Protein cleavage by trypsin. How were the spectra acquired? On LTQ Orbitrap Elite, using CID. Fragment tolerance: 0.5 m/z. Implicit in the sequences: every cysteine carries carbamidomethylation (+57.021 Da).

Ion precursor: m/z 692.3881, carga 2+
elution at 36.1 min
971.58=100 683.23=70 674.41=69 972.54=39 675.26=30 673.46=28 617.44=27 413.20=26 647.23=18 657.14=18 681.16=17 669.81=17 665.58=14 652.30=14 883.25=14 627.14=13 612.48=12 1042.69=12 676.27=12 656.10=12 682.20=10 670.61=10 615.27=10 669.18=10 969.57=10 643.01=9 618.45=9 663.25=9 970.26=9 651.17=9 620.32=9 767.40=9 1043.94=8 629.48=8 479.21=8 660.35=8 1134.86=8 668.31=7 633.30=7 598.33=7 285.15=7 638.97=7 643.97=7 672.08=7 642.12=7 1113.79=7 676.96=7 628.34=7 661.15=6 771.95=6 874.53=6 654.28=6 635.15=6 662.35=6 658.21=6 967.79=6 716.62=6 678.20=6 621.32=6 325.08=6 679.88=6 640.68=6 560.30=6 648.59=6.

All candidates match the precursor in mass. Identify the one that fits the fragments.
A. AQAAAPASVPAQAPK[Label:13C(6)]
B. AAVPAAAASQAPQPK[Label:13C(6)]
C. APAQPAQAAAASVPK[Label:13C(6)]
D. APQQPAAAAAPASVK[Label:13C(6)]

A; AQAAAPASVPAQAPK[Label:13C(6)]. Series b and y, matched ions: 11 for A, 4 for B, 3 for C and 2 for D.

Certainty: confident
Peak annotations:
325.08: b4-17
413.20: b5
617.44: y6
618.45: y6 13C
657.14: y14^2
668.31: b8
683.23: precursor-18^2
716.62: y7
767.40: b9
874.53: y9
971.58: y10
972.54: y10 13C
1042.69: y11
1113.79: y12